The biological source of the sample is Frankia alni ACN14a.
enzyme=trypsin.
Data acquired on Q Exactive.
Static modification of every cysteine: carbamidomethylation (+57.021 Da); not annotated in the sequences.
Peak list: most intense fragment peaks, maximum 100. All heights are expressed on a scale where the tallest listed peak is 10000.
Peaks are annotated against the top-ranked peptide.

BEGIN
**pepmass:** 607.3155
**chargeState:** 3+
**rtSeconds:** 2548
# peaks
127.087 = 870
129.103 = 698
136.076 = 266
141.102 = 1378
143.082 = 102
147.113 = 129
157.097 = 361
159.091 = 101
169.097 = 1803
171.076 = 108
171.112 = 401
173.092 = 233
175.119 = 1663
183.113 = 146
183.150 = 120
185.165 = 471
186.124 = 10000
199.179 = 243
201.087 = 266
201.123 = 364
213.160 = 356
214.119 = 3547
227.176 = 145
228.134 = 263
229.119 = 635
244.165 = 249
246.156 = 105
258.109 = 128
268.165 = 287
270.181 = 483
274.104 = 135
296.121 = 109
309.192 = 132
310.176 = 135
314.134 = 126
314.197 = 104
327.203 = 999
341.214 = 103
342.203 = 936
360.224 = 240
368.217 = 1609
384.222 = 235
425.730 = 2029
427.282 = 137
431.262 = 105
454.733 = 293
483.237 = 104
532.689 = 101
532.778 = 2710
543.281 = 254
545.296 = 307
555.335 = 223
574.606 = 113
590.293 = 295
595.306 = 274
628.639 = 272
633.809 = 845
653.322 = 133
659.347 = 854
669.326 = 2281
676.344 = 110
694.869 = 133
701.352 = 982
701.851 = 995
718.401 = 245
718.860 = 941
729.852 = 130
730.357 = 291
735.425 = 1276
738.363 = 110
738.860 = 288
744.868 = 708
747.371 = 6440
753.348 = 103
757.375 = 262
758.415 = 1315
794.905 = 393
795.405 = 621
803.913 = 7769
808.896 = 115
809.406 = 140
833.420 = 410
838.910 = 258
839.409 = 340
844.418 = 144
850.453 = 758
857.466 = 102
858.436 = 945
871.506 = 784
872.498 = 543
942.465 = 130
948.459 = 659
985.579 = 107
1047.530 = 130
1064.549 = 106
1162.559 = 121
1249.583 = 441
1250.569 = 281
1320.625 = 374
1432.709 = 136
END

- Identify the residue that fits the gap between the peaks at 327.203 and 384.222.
  The spacing comes out at 57.019. That corresponds to glycine (G), residue mass 57.021.

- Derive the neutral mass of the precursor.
  1818.925 Da, i.e. (m/z − 1.00728) × 3.

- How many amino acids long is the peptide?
  16 amino acid residues.

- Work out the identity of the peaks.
  y1 (175.119), y5 (735.425), y5^2+ (368.217), y6 (850.453), y6^2+ (425.730), y8 (1064.549), y8^2+ (532.778), y9^2+ (590.293), y10^2+ (633.809), y11^2+ (669.326), y12^2+ (718.860), y13^2+ (747.371), y14^2+ (803.913), b2 (214.119), b3 (327.203), b4 (384.222), y2-NH3 (314.197), y3-NH3 (427.282), y4-NH3 (555.335), y5-NH3 (718.401), y6-NH3 (833.420), y7-NH3 (948.459), y8-NH3 (1047.530), y9-NH3 (1162.559), y10-NH3 (1249.583), y11-NH3 (1320.625), y13-H2O^2+ (738.363), y13-NH3^2+ (738.860), y14-H2O^2+ (794.905), y14-NH3^2+ (795.405), b3-H2O (309.192), b3-NH3 (310.176), a2 (186.124), int GV-CO (129.103), int GV (157.097), int LG (171.112), int VL-CO (185.165), int VL (213.160), int GVA (228.134), int VLG (270.181), int ASD (274.104), imm Y (136.076)

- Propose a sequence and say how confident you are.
  NVLGVASDVDDYQIRR
Posterior probability: 0.99
Likely also present: LDILVNNAGGVK [z=2] - y1 (147.113), b2 (229.119), b3 (342.203), y4 (360.224), y5 (431.262), y7 (659.347), y8 (758.415), y9 (871.506)